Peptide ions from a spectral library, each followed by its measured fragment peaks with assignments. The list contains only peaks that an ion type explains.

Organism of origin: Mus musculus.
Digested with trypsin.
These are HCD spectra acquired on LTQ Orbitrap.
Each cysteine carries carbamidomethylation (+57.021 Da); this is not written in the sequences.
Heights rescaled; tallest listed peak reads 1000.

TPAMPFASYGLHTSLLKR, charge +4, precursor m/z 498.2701
110.072(377) imm. H
120.081(1000) imm. F
136.076(939) imm. Y
169.097(224) internal PA
171.113(213) a2
175.119(412) y1
199.107(159) b2
217.133(201) internal PF-CO
221.092(87) internal YG
223.108(342) internal SY-CO
245.128(111) internal PF
251.102(114) internal SY
252.134(109) b3-H2O
270.145(444) b3
300.137(194) internal PAM
303.214(103) y2
308.124(203) internal SYG
308.171(95) internal GLH
316.165(87) internal PFA
373.190(95) a4
401.185(432) b4
416.296(117) y3
418.758(390) y7-H2O++
427.764(479) y7++
475.300(84) y8-H2O++
480.227(209) b5-H2O
503.810(172) y9-H2O++
512.816(511) y9++
529.380(101) y4
594.348(382) y10++
616.413(286) y5
628.858(161) y11-H2O++
637.863(549) y11++
645.306(287) b6
664.376(208) y12-H2O++
673.383(308) y12++
717.461(963) y6
854.519(550) y7
1024.621(194) y9
Certainty: 99%

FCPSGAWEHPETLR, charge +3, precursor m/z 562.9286
110.071(607) imm. H
120.081(1000) imm. F
159.092(424) imm. W
175.119(257) y1
235.119(147) internal HP
242.113(106) internal PSG
280.111(97) a2
308.106(220) b2
313.151(184) internal PSGA
376.706(103) y6++
389.251(93) y3
598.298(129) y10++
615.346(786) y5
641.811(153) y11++
690.337(261) y12++
690.840(364) y12++ iso1
752.403(537) y6
881.446(262) y7
1067.524(194) y8
1282.612(106) y11
Certainty: 99%